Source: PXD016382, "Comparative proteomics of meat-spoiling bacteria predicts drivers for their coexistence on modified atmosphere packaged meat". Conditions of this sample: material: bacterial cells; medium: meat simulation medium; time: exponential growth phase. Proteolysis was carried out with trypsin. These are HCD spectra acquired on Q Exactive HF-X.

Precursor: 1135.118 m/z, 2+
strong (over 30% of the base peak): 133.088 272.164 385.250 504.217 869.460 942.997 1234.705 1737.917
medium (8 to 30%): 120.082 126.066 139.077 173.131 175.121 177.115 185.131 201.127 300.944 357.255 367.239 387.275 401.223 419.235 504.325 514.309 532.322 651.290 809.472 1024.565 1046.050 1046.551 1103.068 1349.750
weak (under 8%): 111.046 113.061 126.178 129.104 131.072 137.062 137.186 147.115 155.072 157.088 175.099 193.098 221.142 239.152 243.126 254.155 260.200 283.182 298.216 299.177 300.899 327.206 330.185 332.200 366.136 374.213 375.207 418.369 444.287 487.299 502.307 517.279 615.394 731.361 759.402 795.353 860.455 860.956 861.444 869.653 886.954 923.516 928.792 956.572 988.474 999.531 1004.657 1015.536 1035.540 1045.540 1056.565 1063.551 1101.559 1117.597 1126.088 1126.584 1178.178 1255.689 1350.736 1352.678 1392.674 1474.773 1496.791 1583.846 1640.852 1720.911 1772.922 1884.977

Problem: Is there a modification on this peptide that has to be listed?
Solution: No modifications to list.

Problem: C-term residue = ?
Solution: R, arginine.

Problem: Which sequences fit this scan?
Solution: SIALFPGSFDPLTNGHLDVIR, 99%

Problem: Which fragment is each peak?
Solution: immonium F at 120.082, a_2 at 173.131, y_1 at 175.121, internal IA at 185.131, b_2 at 201.127, b_3-H2O at 254.155, b_3 at 272.164, internal IAL at 298.216, internal ALF at 332.200, a_4 at 357.255, b_4-H2O at 367.239, b_4 at 385.250, y_3 at 387.275, y_4 at 502.307, internal PGSFD at 504.217, a_5 at 504.325, b_5-H2O at 514.309, b_5 at 532.322, y_5 at 615.394, y_7 at 809.472, y_16-H2O(2+) at 860.455, y_16-NH3(2+) at 860.956, y_16(2+) at 869.460, y_8 at 923.516, y_17(2+) at 942.997, y_18(2+) at 999.531, y_9 at 1024.565, b_10 at 1035.540, precursor-NH3(2+) at 1126.584, y_11 at 1234.705, y_12 at 1349.750, y_13 at 1496.791, y_14 at 1583.846, y_15 at 1640.852, y_16-NH3 at 1720.911, y_16 at 1737.917, y_17 at 1884.977

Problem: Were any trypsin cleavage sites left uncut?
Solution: None present.

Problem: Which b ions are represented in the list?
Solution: b2, b3, b4, b5 and b10.

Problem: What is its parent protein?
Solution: Phosphopantetheine adenylyltransferase (coaD, A0AB35FZV9, Leuconostoc gelidum), residues 2 to 22.

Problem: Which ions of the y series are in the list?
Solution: y1, y3, y4, y5, y7, y8, y9, y11, y12, y13, y14, y15, y16, y17 and y18.